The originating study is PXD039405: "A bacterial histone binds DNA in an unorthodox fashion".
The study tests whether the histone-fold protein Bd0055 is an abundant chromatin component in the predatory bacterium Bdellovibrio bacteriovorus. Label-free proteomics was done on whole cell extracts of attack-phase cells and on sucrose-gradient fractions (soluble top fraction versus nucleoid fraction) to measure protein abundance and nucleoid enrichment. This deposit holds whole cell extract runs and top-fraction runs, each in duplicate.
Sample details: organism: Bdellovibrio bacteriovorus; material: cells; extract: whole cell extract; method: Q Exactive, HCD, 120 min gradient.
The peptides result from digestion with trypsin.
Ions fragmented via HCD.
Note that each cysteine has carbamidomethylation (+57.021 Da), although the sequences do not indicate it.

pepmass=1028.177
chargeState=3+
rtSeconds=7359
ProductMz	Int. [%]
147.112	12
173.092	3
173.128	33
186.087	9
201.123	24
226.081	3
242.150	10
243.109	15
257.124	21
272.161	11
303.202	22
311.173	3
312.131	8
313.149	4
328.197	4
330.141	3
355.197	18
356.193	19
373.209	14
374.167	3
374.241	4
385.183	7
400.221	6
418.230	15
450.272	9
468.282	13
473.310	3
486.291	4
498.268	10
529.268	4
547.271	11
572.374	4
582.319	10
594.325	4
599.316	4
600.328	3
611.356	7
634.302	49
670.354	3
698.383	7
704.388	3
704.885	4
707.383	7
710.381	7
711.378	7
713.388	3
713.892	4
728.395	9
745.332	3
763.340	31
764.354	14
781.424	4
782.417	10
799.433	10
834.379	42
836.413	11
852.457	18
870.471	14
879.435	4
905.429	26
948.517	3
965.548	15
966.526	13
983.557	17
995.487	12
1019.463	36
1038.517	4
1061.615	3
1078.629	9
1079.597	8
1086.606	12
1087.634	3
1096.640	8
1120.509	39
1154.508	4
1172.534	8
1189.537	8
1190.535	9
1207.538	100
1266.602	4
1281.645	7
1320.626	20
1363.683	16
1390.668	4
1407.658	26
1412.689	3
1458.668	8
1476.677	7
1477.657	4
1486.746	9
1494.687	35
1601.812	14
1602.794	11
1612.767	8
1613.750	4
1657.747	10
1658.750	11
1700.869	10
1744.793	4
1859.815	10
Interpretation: TVATLNQAALLQNSYSSLSTNAAESEDGVK
Reliability: confident, 99%
Mods: none; Matched intensity: 77%; Cleavages seen: 26 of 29; Protein: FHA domain-containing protein (B9G79_15965, A0A1Z3NBY4); Location: 243-272; Taxon: Bdellovibrio bacteriovorus
Marked peaks:
147.112	y1
173.092	int AT
173.128	a2
186.087	int NA
201.123	b2
242.150	int LQ
243.109	int NQ
257.124	int NAA
272.161	b3
303.202	y3
312.131	int QNS-H2O
330.141	int QNS
355.197	b4-H2O
356.193	int LNQ
373.209	b4
374.167	int STNA
385.183	int NQAA
400.221	y4-H2O
418.230	y4
468.282	b5-H2O
486.291	b5
529.268	y5-H2O
547.271	y5
582.319	b6-H2O
600.328	b6
634.302	y6
710.381	b7-H2O
711.378	b7-NH3
728.395	b7
745.332	y7-H2O
763.340	y7
781.424	b8-H2O
782.417	b8-NH3
799.433	b8
834.379	y8
852.457	b9-H2O
870.471	b9
905.429	y9
965.548	b10-H2O
966.526	b10-NH3
983.557	b10
1019.463	y10
1078.629	b11-H2O
1079.597	b11-NH3
1096.640	b11
1120.509	y11
1189.537	y12-H2O
1190.535	y12-NH3
1207.538	y12
1320.626	y13
1407.658	y14
1476.677	y15-H2O
1477.657	y15-NH3
1494.687	y15
1657.747	y16
1658.750	y16 isotope
1744.793	y17